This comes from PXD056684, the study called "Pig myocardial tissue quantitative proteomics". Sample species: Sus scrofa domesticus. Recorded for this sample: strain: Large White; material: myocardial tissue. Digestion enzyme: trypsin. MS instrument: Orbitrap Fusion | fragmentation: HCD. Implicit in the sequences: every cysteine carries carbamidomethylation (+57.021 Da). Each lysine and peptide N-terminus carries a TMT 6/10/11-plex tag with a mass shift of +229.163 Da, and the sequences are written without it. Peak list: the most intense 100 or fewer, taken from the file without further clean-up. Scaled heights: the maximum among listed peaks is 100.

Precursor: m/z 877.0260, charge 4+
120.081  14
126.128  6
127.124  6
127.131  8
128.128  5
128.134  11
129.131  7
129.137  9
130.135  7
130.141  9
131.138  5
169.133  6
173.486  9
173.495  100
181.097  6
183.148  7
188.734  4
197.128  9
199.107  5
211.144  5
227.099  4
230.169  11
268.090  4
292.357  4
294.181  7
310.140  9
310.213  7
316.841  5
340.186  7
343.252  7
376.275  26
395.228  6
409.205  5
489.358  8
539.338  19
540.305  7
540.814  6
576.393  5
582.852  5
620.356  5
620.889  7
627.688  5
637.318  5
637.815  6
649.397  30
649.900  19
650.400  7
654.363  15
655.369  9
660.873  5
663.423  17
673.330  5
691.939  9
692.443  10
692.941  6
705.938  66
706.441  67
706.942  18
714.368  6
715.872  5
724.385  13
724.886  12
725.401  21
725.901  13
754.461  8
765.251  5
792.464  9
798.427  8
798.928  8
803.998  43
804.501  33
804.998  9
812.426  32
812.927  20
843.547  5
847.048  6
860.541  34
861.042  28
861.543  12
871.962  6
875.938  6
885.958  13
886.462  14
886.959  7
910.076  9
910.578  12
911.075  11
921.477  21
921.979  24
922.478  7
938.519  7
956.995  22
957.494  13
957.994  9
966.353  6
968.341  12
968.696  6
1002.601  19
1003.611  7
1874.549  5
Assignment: IAKPTAAEGLPVLVPTLTASNPLESSLK - 0.99
Molecular formula: C151[13C]12H277N34[15N]3O46
Calculated mass: 3504.0787 Da
Explained intensity: 48%
Bonds covered: 14 of 27
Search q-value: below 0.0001
Neutral mass: 3504.075 Da
Fragment matches: 126.128 -> reporter | 127.124 -> reporter | 127.131 -> reporter | 128.128 -> reporter | 128.134 -> reporter | 129.131 -> reporter | 129.137 -> reporter | 130.135 -> reporter | 130.141 -> reporter | 131.138 -> reporter | 230.169 -> whole tag | 310.213 -> int LPV | 340.186 -> int PLE | 343.252 -> b(1) | 376.275 -> y(1) | 489.358 -> y(2) | 576.393 -> y(3) | 620.889 -> b(8)++ | 649.397 -> b(9)++ | 649.900 -> b(9)++ isotope | 650.400 -> b(9)++ 2nd isotope | 663.423 -> y(4) | 705.938 -> b(10)++ | 706.441 -> b(10)++ isotope | 706.942 -> b(10)++ 2nd isotope | 754.461 -> b(11)++ | 792.464 -> y(5) | 803.998 -> b(12)++ | 804.501 -> b(12)++ isotope | 804.998 -> b(12)++ 2nd isotope | 860.541 -> b(13)++ | 861.042 -> b(13)++ isotope | 861.543 -> b(13)++ 2nd isotope | 910.076 -> b(14)++ | 910.578 -> b(14)++ isotope | 911.075 -> b(14)++ 2nd isotope | 1002.601 -> y(7) | 1003.611 -> y(7) isotope